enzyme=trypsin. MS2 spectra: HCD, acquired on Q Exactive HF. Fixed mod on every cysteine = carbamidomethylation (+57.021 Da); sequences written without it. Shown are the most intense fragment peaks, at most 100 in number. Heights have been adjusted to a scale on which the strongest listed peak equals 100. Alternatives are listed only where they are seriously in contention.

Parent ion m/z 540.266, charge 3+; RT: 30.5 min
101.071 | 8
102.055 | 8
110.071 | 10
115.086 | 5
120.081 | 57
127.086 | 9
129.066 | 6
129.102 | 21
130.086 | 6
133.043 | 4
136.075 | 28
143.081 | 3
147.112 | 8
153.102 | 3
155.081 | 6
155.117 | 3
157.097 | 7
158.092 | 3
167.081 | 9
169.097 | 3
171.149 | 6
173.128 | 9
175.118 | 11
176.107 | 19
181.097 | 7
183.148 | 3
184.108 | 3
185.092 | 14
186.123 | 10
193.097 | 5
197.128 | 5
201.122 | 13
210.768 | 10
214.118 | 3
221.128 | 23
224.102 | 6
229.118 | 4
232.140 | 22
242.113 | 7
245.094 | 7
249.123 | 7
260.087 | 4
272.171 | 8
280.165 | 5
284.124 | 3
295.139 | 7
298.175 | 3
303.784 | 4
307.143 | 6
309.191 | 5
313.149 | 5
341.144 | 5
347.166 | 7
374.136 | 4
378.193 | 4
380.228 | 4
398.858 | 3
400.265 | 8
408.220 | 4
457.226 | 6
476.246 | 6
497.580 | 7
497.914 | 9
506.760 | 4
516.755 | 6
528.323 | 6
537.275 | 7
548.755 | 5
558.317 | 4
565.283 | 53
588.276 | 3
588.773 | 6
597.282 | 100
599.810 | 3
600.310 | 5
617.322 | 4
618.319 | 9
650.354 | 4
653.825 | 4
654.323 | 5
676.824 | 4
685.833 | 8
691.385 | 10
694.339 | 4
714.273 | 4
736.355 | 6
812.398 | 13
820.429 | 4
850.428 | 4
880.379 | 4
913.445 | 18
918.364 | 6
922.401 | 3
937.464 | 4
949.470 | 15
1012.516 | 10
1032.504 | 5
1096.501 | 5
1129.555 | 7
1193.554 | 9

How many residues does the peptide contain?
The peptide is 16 residues long.

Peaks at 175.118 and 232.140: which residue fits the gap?
A difference of 57.022 is observed; it matches glycine (G), residue mass 57.021.

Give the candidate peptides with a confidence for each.
FTGDSVVTGHGTIN(+0.98)GR, probability 0.99

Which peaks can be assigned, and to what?
110.071 -> H immonium; 120.081 -> F immonium; 158.092 -> y1-NH3; 175.118 -> y1; 221.128 -> a2; 232.140 -> y2; 249.123 -> b2; 260.087 -> internal GDS; 347.166 -> y3; 378.193 -> y7++; 457.226 -> y9++; 506.760 -> y10++; 599.810 -> y12++; 600.310 -> y6-H2O; 618.319 -> y6; 676.824 -> y14-H2O++; 685.833 -> y14++; 736.355 -> y15++; 812.398 -> y8; 913.445 -> y9; 1012.516 -> y10